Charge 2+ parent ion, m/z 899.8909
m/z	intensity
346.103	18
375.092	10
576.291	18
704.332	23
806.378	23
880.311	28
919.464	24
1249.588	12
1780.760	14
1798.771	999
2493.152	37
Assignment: M(ox)TN(-nh3)GFSGADLTEIC(cam)QR [40%] / none of these [60%]
Precursor neutral mass: 1797.767 Da
Fragment assignments: {"y4": 576.291, "y6": 806.378, "y7": 919.464, "y11": 1249.588, "b3": 346.103, "b9": 880.311, "parent": 1798.771}

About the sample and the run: The analysed material came from Mus musculus. Sample details: material: sperm from caudal epididymis; time: 8 weeks old; multiplexed genotypes: Tmem232 knockout and wild type. Cleavage enzyme: trypsin. The experiment used timsTOF Pro as its mass spectrometer. These are deconvoluted peaks, so an ion of higher charge, the precursor included, can appear at its 1+ m/z.